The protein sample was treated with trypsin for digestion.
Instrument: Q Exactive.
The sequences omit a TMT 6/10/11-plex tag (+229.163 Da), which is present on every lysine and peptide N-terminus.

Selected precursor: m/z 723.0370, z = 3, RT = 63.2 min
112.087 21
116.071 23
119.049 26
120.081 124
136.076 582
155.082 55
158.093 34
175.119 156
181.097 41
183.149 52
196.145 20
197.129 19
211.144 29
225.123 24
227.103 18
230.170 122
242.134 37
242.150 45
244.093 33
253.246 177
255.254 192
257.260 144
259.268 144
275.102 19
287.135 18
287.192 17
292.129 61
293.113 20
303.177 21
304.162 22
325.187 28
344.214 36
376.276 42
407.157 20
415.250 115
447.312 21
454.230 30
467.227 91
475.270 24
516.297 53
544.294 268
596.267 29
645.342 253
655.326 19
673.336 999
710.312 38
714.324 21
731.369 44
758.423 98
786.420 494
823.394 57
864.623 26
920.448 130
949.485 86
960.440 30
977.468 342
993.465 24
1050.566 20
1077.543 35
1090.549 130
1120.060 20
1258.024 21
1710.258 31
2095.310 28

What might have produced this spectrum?
GGAEEIYQLGPLNEYER (confidence 99%)

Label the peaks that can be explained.
y1 175.119; y2 304.162; y3 467.227; y4 596.267; y5 710.312; y6 823.394; y7 920.448; y8 977.468; y9 1090.549; b1 287.192; b2 344.214; b3 415.250; b4 544.294; b5 673.336; b6 786.420; b7 949.485; b8 1077.543; y1-NH3 158.093; y2-NH3 287.135; y8-NH3 960.440; b5-H2O 655.326; a4 516.297; a5 645.342; a6 758.423; internal GP 155.082; internal PL-CO 183.149; internal PL 211.144; internal QL 242.150; internal NE 244.093; internal EY-H2O 275.102; internal YQ 292.129; internal EY 293.113; internal PLN 325.187; internal NEY 407.157; internal PLNE 454.230; Imm-R-NH3 112.087; Imm-Y 136.076; intact tag 230.170

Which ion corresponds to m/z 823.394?
m/z 823.394: y6, the last 6 residues (LNEYER), charge 1+.

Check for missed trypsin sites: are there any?
No missed cleavages.